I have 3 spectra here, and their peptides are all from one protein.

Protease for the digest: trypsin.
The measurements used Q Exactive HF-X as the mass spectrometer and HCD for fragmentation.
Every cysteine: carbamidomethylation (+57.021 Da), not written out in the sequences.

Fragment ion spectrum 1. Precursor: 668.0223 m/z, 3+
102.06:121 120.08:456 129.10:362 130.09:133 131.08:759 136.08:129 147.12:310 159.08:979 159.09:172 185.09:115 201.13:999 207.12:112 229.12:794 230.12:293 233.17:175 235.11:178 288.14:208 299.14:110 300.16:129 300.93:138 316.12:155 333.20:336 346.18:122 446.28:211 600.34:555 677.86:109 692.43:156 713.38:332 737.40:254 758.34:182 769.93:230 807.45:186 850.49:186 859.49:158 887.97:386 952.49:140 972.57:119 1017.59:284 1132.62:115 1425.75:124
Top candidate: SAASFIADFEILHPQVEK
Certainty: 99%
Other possibilities: nothing close
Assignments:
102.06 121 immonium E
120.08 456 immonium F
129.10 362 y1-H2O+
130.09 133 y1-NH3+
131.08 759 a2+
136.08 129 ?
147.12 310 y1+
159.08 979 b2+
159.09 172 ?
185.09 115 ?
201.13 999 int(VE-CO)
207.12 112 int(SF-CO)
229.12 794 int(VE)
230.12 293 b3+
233.17 175 ?
235.11 178 int(SF)
288.14 208 ?
299.14 110 b4-H2O+
300.16 129 int(IAD)
300.93 138 ?
316.12 155 ?
333.20 336 ?
346.18 122 ?
446.28 211 ?
600.34 555 y5+
677.86 109 y11++
692.43 156 ?
713.38 332 y12++
737.40 254 y6+
758.34 182 ?
769.93 230 y13++
807.45 186 ?
850.49 186 y7+
859.49 158 ?
887.97 386 ?
952.49 140 ?
972.57 119 ?
1017.59 284 ?
1132.62 115 ?
1425.75 124 y12+

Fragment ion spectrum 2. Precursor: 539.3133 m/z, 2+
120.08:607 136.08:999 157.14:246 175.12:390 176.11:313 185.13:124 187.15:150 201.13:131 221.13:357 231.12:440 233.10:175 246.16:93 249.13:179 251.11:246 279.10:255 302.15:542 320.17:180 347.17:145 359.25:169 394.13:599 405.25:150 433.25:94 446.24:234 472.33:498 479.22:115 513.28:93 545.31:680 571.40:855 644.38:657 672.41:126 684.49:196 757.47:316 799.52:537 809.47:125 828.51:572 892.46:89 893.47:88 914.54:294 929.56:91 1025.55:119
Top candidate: YDDIVILAR
Certainty: 90%
Other possibilities: nothing close
Assignments:
120.08 607 ?
136.08 999 immonium Y
157.14 246 int(LA-CO)
175.12 390 y1+
176.11 313 ?
185.13 124 int(LA)
187.15 150 ?
201.13 131 ?
221.13 357 ?
231.12 440 ?
233.10 175 ?
246.16 93 y2+
249.13 179 ?
251.11 246 a2+
279.10 255 b2+
302.15 542 ?
320.17 180 ?
347.17 145 ?
359.25 169 y3+
394.13 599 b3+
405.25 150 ?
433.25 94 ?
446.24 234 ?
472.33 498 y4+
479.22 115 ?
513.28 93 ?
545.31 680 ?
571.40 855 y5+
644.38 657 ?
672.41 126 ?
684.49 196 y6+
757.47 316 ?
799.52 537 y7+
809.47 125 ?
828.51 572 ?
892.46 89 ?
893.47 88 ?
914.54 294 y8+
929.56 91 ?
1025.55 119 ?
Likely interfering peptide: FTALVVVGDR, charge 2, m/z 538.82; its peaks: 249.13 (b2+) | 320.17 (b3+) | 347.17 (y3+) | 433.25 (b4+) | 446.24 (y4+) | 545.31 (y5+) | 644.38 (y6+) | 757.47 (y7+) | 828.51 (y8+) | 929.56 (y9+)

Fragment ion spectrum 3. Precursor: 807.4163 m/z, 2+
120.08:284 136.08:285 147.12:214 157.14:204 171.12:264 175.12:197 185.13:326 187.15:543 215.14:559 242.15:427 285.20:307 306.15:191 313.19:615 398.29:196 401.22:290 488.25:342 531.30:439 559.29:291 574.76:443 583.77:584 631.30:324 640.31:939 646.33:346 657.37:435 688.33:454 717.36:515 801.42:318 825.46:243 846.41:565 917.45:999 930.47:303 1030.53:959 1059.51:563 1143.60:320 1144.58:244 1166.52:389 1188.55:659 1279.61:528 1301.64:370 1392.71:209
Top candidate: IGAALEEEIEASPER
Certainty: 99%
Other possibilities: nothing close
Assignments:
120.08 284 ?
136.08 285 ?
147.12 214 ?
157.14 204 ?
171.12 264 b2+
175.12 197 y1+
185.13 326 ?
187.15 543 ?
215.14 559 ?
242.15 427 b3+
285.20 307 a4+
306.15 191 ?
313.19 615 b4+
398.29 196 ?
401.22 290 y3+
488.25 342 y4+
531.30 439 ?
559.29 291 y5+
574.76 443 ?
583.77 584 ?
631.30 324 ?
640.31 939 ?
646.33 346 ?
657.37 435 ?
688.33 454 y6+
717.36 515 ?
801.42 318 y7+
825.46 243 ?
846.41 565 ?
917.45 999 ?
930.47 303 y8+
1030.53 959 ?
1059.51 563 y9+
1143.60 320 ?
1144.58 244 ?
1166.52 389 ?
1188.55 659 y10+
1279.61 528 ?
1301.64 370 y11+
1392.71 209 ?

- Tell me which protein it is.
  ATP-dependent helicase/nuclease subunit A (addA, A0A291KE63, Brochothrix thermosphacta).

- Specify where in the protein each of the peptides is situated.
  IGAALEEEIEASPER (92-106), SAASFIADFEILHPQVEK (346-363), YDDIVILAR (606-614).

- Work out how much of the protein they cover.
  Coverage = 42/1243 residues = 3%.